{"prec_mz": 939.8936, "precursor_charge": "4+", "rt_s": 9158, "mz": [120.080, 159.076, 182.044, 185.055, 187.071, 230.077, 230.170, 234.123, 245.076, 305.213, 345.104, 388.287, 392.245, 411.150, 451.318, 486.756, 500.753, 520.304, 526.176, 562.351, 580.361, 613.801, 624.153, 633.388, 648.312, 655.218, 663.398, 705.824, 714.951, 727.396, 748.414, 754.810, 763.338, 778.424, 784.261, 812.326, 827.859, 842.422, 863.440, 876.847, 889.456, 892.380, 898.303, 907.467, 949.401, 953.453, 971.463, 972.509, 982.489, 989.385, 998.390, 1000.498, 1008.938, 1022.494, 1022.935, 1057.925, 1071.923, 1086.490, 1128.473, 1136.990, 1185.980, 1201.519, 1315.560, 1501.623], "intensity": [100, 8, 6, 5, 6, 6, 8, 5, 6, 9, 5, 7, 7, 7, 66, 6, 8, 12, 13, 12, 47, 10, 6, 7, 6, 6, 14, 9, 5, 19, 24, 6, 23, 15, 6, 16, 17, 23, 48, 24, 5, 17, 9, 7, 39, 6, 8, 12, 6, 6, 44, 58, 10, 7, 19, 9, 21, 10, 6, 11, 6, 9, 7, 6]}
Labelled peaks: 120.080 = imm(F) | 451.318 = y1 | 1000.498 = b6 | 863.440 = b5 | 580.361 = y2 | 998.390 = b14++ | 949.401 = b14-H3PO4++ | 748.414 = b4 | 876.847 = b12++ | 842.422 = y4 | 763.338 = b11-H3PO4++ | 1071.923 = b15++ | 1022.935 = b15-H3PO4++ | 727.396 = y3 | 892.380 = b13-H3PO4++ | 827.859 = b12-H3PO4++ | 812.326 = b11++ | 778.424 = y4-CH4SO | 663.398 = y3-CH4SO | 562.351 = y2-H2O | 972.509 = a6 | 520.304 = b2 | 1136.990 = b17-H3PO4++ | 1086.490 = y6 | 613.801 = b8++ | 305.213 = whole tag | 705.824 = b10-H3PO4++ | 1201.519 = y7 | 971.463 = y5 | 159.076 = internal-DA-CO | 500.753 = b6++ | 907.467 = y5-CH4SO | 392.245 = b1 | 633.388 = b3 | 1022.494 = y6-CH4SO | 1315.560 = y8 | 245.076 = internal-DE | 624.153 = internal-PES(ph)DD | 230.077 = internal-ND | 1185.980 = b17++ | 989.385 = b14-H2O++ | 1501.623 = y10 | 982.489 = b6-H2O | 953.453 = y5-H2O | 187.071 = internal-DA | 648.312 = b9-H3PO4++ | 1128.473 = b16++ | 754.810 = b10++ | 345.104 = internal-NDD
Match: (tmtpro)-SQLDDHPES(ph)DDEENFIDANDDEDM(ox)EK(tmtpro)
Reliability: 0.99
Molecular formula: C138[13C]14H229N34[15N]4O68PS | Precursor mass error: +0.4 ppm | Intensity explained: 89% | Cleavages seen: 22 of 25 | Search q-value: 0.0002 | Protein match: CCAAT/enhancer-binding protein zeta (CEBPZ, Q03701) | Residues: 621-646 | Precursor neutral mass: 3755.545 Da | Residues whose order the peaks leave open: P7-E8, S9-D10, E13-N14

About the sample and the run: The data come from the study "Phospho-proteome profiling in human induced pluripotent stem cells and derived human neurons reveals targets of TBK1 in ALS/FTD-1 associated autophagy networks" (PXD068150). Sample origin: Homo sapiens. The study identifies TBK1 phosphorylation targets linked to ALS/FTD by comparing isogenic induced pluripotent stem cell lines with different TBK1 genotypes, both as proliferating stem cells and as induced excitatory neurons. Samples were multiplexed with TMTpro 18-plex labels and analysed by phosphoproteomics normalised to protein abundance. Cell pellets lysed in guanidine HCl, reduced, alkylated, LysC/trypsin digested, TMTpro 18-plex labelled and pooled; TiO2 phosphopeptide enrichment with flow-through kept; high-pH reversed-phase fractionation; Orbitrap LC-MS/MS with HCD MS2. Recorded for this sample: method: TMTpro 18-plex, Orbitrap HCD MS2. The proteins were cleaved with trypsin. Frag. method: HCD.